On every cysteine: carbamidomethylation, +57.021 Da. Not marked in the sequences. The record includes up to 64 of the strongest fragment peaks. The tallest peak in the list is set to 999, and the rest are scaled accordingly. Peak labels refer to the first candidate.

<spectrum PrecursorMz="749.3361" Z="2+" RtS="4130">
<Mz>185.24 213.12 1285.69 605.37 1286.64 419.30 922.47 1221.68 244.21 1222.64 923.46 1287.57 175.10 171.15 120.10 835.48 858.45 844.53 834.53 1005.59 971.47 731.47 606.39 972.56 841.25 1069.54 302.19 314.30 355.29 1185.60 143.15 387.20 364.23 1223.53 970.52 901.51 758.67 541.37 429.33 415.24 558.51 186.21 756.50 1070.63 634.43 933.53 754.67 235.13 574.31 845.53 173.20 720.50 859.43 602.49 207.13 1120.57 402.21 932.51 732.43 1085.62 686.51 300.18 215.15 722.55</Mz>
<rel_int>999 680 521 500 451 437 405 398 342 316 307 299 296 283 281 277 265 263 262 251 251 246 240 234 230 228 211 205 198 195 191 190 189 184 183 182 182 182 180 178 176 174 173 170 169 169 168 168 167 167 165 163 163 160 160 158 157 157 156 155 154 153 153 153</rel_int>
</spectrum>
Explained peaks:
175.10  y1 +R
419.30  y3 +PM(ox)
605.37  y4 +W
720.50  y5 +D
835.48  y6 +D
922.47  y7 +S
1069.54  y8 +F
1285.69  y10 +TD
213.12  b2 +VI
314.30  b3 +T
429.33  b4 +D
402.21  y3-NH3
558.51  b5-H2O
185.24  a2
120.10  imm(F)
606.39  y4 iso1
923.46  y7 iso1
1070.63  y8 iso1
1286.64  y10 iso1
Candidate sequences: {"VITDFSDDWPM(ox)R": 0.99}
Elemental formula: C66H96N16O22S | Cleavages seen: 9 of 11 | Organism: Toxoplasma gondii | Neutral mass: 1496.658 Da | Residues whose order the peaks leave open: V1-I2, P10-M11

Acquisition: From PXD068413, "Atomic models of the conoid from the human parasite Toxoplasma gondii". Sampled organism(s): Toxoplasma gondii. The peptides come from proteins digested with trypsin. What were the spectra measured on? Orbitrap Eclipse. The fragment scans are low resolution (about ±0.5 m/z).